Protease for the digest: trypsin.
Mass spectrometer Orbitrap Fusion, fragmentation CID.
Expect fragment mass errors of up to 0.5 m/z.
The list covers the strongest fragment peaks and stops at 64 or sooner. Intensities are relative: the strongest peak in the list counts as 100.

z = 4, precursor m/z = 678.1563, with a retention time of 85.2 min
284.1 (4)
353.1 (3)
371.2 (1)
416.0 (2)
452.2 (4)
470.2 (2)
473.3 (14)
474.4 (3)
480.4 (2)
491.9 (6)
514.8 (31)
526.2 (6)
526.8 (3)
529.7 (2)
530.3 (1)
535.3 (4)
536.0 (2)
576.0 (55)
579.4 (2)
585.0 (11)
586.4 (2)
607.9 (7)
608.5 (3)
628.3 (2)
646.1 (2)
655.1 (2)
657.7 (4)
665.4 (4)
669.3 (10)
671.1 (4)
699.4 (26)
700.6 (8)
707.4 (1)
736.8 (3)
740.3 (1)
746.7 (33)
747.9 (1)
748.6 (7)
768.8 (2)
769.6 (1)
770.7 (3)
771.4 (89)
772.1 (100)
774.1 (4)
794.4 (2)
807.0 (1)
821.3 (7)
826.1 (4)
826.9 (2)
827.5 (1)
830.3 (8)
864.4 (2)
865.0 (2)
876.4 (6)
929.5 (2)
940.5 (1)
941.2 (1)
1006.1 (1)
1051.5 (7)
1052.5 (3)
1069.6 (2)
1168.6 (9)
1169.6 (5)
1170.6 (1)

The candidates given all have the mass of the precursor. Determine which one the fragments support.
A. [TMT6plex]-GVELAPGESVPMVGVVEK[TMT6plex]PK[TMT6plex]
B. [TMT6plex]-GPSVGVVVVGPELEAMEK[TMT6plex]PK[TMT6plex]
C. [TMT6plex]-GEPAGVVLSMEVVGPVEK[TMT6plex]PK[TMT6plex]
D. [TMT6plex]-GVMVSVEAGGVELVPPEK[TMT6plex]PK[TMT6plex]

Answer: A, [TMT6plex]-GVELAPGESVPMVGVVEK[TMT6plex]PK[TMT6plex]. b and y ions matched to peaks: 20 for A, 6 for B, 11 for C and 8 for D.

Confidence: 99%
Ions assigned:
* 771.4 = y10++
* 576.0 = b10-H2O++
* 514.8 = y10+++
* 699.4 = b5
* 473.3 = y2
* 585.0 = b10++
* 1168.6 = b10
* 700.6 = b5 13C
* 1051.5 = b9-H2O
* 607.9 = y7++
* 1169.6 = b10 13C
* 1052.5 = b9-H2O 13C
* 474.4 = y2 13C
* 1069.6 = b9
* 864.4 = y12++